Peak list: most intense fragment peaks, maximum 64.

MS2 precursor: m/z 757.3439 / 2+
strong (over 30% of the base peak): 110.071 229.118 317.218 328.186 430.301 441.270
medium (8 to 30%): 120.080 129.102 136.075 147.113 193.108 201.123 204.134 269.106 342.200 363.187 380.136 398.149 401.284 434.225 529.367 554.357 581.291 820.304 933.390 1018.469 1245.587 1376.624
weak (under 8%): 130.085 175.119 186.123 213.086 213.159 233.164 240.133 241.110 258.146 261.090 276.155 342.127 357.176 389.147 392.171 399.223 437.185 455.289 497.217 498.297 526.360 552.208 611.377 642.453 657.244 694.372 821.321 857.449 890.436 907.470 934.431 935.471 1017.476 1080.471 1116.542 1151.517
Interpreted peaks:
y1+	147.113
y2+	276.155
y3+	363.187
y4+	434.225
y5+	581.291
y6+	694.372
y7+	857.449
y8+	1017.476
y9+	1116.542
y10+	1245.587
y11+	1376.624
b2+	269.106
b3+	398.149
b4+	497.217
b5+	657.244
b6+	820.304
b7+	933.390
b8+	1080.471
b9+	1151.517
y1-H2O+	129.102
y1-NH3+	130.085
y2-H2O+	258.146
b3-H2O+	380.136
a2+	241.110
int. EVC(cam)	389.147
int. C(cam)YI	437.185
int. EVC(cam)Y	552.208
imm H	110.071
imm F	120.080
imm Y	136.075
Possible peptides:
- HMEVC(cam)YIFASEK | confident
Calculated monoisotopic mass: 1512.6741 Da
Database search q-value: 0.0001
Neutral mass: 1512.673 Da

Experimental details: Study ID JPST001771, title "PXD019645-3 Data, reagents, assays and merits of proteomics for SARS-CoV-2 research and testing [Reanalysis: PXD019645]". The digest was prepared with trypsin. Instrument = Orbitrap Fusion Lumos.